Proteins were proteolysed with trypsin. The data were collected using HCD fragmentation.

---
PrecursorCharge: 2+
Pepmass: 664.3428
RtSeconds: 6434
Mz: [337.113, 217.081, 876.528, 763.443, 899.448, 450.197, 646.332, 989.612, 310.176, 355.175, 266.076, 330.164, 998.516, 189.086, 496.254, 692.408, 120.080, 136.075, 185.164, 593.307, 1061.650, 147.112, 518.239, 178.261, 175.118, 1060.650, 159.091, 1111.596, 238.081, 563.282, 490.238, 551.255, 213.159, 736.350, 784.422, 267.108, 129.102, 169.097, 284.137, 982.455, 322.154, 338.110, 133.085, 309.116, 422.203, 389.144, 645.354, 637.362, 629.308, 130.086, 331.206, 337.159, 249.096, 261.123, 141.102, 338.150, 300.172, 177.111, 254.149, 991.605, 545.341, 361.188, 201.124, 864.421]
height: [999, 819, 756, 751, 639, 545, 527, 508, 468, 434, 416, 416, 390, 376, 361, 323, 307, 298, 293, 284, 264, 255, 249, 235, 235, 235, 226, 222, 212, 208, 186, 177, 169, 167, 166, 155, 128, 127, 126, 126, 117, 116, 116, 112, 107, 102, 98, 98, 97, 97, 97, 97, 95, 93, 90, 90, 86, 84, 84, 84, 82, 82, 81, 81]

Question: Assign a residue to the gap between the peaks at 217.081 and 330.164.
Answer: A gap of 113.083 fits leucine or isoleucine (L/I), residue mass 113.084.

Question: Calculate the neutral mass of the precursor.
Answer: 1326.671 Da = 2 × (m/z − 1.00728).

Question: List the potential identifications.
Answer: SELVN[Deamidated]FFTELK, high, 99%

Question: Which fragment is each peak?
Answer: b2 = 217.081 | y7 = 899.448 | y5-H2O++ = 310.176 | b3 = 330.164 | y8 = 998.516 | a2 = 189.086 | F immonium = 120.080 | y1 = 147.112 | y9 = 1111.596 | y6 = 784.422 | y1-H2O = 129.102 | y1-NH3 = 130.086

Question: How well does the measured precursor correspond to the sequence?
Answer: Calc. m/z 664.3426, error +0.2 ppm.